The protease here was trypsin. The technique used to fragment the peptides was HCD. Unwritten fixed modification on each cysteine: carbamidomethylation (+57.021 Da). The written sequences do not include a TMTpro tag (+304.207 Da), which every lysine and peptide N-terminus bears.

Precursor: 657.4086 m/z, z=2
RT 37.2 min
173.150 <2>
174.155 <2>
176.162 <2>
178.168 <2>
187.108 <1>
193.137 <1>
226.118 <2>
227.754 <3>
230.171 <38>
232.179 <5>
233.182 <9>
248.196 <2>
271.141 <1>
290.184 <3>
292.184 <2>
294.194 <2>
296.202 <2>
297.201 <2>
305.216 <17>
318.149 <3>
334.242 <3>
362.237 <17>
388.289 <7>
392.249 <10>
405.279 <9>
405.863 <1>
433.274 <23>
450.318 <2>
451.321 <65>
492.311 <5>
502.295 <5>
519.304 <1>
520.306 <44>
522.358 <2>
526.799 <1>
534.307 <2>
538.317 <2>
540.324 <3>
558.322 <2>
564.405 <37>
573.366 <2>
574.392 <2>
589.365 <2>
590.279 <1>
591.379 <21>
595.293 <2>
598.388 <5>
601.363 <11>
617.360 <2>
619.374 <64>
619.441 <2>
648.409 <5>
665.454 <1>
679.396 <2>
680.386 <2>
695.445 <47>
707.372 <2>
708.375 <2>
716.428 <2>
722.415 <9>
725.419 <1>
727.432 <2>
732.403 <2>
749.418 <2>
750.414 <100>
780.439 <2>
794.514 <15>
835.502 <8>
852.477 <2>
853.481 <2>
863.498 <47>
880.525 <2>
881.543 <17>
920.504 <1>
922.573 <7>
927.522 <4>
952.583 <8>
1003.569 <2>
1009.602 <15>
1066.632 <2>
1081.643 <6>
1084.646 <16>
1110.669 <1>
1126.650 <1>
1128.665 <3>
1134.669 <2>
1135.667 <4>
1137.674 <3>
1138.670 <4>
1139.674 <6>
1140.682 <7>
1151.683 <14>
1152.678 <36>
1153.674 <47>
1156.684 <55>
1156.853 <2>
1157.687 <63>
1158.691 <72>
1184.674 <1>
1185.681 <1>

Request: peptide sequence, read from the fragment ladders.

Charge 2+ and m/z 657.4086 put the neutral mass of the precursor at 1312.803 Da.

y series read C-terminus first; origin at water plus a proton (19.018):
y1 451.321: +432.303 = K(+304.21)
y2 564.405: +113.084 = L/I
y3 695.445: +131.040 = M
y4 794.514: +99.069 = V
y5 881.543: +87.029 = S
y6 952.583: +71.040 = A
Mass difference, last y ion to MH+: 361.23 = G with the terminal +304.21

b ladder, starting at 1.007 for a proton, read from the N-terminus:
b1 362.237: +361.230 = G with the terminal +304.21
b2 433.274: +71.037 = A
b3 520.306: +87.032 = S
b4 619.374: +99.068 = V
b5 750.414: +131.040 = M
b6 863.498: +113.084 = L/I
Last b ion to MH+ minus water: 432.30 = K(+304.21)

We match the spectrum to GASVMIK, calculated mass 1312.803 Da. The mass differences alone cannot distinguish L from I.

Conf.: 99%
Matched peaks: 187.11 [internal SV] | 305.22 [cleaved tag] | 318.15 [internal SVM] | 334.24 [a(1)] | 362.24 [b(1)] | 405.28 [a(2)] | 433.27 [b(2)] | 451.32 [y(1)] | 492.31 [a(3)] | 502.30 [b(3)-H2O] | 520.31 [b(3)] | 564.41 [y(2)] | 591.38 [a(4)] | 601.36 [b(4)-H2O] | 619.37 [b(4)] | 648.41 [precursor-H2O++] | 695.45 [y(3)] | 722.42 [a(5)] | 732.40 [b(5)-H2O] | 750.41 [b(5)] | 794.51 [y(4)] | 835.50 [a(6)] | 863.50 [b(6)] | 881.54 [y(5)] | 952.58 [y(6)]